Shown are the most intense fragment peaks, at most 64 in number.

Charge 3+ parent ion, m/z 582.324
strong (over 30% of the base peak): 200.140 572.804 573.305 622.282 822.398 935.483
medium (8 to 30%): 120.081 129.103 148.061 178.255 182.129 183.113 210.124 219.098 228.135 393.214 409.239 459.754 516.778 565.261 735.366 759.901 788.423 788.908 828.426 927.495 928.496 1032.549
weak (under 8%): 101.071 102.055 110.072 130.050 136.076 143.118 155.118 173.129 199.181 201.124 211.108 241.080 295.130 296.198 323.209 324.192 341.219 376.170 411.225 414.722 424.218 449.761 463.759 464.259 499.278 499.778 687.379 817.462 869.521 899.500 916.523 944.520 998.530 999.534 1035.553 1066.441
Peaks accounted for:
148.061	y1
295.130	y2
817.462	y6
409.239	y6++
759.901	y12++
928.496	b8
130.050	y1-H2O
199.181	a2
102.055	imm E
120.081	imm F
Rank 1: LLTLDEKDPRRLFE
Certainty: 90%
Mods: none | Calculated mass: 1743.9519 Da | Matched intensity: 12% | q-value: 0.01 | Taxon: Homo sapiens | Neutral mass: 1743.950 Da

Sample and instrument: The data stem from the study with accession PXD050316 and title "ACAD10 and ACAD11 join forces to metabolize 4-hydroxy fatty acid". Sampled organism(s): Homo sapiens. HA/SBP-tagged ACAD10 affinity-purified from HepG2 lysate with anti-HA or streptavidin beads; S-Trap digestion with trypsin/LysC; nano-LC reversed-phase C18 gradient; Orbitrap Fusion Lumos DDA with HCD, Orbitrap MS1/MS2; Proteome Discoverer Sequest search. Recorded for this sample: material: cell lysate affinity pull-down; extract: anti-HA pull-down. Instrument = Orbitrap Fusion Lumos; fragmentation = HCD.